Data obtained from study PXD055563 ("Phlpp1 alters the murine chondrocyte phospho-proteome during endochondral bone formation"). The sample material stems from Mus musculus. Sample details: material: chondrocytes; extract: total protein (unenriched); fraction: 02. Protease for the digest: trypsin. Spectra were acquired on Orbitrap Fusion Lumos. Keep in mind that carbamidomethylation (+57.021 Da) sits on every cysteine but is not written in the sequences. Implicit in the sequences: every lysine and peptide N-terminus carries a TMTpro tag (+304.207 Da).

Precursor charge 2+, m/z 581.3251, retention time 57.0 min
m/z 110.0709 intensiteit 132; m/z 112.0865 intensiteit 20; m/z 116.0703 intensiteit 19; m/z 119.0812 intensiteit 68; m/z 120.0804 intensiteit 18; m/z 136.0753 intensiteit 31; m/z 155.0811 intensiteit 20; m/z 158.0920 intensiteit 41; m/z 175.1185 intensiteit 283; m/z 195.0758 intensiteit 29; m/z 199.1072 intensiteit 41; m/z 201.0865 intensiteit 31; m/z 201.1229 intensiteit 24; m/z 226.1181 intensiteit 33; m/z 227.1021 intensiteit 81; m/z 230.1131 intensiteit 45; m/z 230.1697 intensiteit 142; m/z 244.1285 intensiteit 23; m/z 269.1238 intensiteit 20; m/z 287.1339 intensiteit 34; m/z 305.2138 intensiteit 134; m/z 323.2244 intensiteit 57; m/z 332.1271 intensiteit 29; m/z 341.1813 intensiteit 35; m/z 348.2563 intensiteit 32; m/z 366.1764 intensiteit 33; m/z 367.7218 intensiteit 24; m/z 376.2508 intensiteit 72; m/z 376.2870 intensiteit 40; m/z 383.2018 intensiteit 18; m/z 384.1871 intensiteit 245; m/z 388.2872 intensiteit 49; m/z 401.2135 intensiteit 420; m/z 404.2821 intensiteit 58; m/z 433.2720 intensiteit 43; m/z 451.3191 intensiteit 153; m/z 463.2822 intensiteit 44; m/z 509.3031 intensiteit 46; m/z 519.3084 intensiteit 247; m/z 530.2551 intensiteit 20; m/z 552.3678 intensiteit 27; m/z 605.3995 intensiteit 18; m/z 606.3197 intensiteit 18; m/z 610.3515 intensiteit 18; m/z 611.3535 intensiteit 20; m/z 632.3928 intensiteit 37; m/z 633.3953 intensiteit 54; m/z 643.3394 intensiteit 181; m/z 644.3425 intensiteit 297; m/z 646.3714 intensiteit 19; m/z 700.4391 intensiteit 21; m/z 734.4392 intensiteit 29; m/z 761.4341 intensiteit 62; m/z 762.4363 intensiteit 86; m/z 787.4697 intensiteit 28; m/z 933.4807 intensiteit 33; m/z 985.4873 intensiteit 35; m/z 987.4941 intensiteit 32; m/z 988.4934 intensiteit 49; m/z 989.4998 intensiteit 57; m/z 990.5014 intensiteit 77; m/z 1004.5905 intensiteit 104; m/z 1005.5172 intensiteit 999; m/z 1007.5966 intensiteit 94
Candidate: VDLEPER - 98%
Modified residues: only the fixed ones; Matched intensity: 35%; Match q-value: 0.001; Protein match: Ras-related protein Rap-2c (Rap2c, Q8BU31); Species: Mus musculus; Precursor neutral mass: 1160.636 Da
Labelled peaks: 175.12: y1, 401.21: y3, 530.26: y4, 643.34: y5, 404.28: b1, 519.31: b2, 632.39: b3, 761.43: b4, 158.09: y1-NH3, 287.13: y2-NH3, 383.20: y3-H2O, 384.19: y3-NH3, 376.29: a1, 112.09: imm R-NH3, 305.21: intact tag